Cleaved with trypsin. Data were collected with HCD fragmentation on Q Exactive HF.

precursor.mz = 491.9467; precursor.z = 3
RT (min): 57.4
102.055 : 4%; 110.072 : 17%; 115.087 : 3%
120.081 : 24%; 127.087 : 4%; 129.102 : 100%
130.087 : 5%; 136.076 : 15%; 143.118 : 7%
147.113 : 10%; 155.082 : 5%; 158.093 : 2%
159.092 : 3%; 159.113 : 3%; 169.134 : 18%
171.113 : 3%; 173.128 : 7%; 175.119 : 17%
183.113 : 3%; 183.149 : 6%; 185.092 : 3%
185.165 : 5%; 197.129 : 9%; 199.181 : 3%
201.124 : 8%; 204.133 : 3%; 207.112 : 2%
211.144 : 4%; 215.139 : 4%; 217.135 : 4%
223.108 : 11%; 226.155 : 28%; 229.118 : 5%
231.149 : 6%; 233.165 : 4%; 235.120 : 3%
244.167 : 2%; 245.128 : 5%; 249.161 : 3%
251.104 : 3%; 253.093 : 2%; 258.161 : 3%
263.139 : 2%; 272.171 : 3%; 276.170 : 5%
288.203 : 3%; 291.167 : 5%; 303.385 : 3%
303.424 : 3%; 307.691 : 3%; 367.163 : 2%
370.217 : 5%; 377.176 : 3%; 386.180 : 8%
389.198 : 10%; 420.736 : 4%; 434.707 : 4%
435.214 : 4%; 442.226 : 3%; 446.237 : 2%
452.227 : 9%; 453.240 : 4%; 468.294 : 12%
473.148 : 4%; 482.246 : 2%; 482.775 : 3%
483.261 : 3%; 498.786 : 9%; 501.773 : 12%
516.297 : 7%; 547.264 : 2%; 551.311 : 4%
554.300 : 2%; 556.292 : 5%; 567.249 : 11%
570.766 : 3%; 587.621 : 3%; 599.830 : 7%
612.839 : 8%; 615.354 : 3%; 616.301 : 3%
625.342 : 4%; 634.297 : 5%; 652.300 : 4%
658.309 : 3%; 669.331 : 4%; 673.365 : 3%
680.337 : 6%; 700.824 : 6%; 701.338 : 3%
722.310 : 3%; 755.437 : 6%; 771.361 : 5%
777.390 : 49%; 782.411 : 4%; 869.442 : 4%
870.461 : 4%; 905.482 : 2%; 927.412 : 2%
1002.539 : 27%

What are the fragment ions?
175.119 [y1 +R] | 452.227 [y3 +YN] | 567.249 [y4 +D] | 680.337 [y5 +I] | 777.390 [y6 +P] | 389.198 [y6^2] | 905.482 [y7 +K] | 453.240 [y7^2] | 1002.539 [y8 +P] | 501.773 [y8^2] | 551.311 [y9^2 +V] | 599.830 [y10^2 +P] | 673.365 [y11^2 +F] | 276.170 [b2 +KF] | 158.093 [y1-17] | 258.161 [b2-18] | 120.081 [imm. F] | 136.076 [imm. Y]

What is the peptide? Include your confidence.
KFPVPKPIDYNR, probability 0.99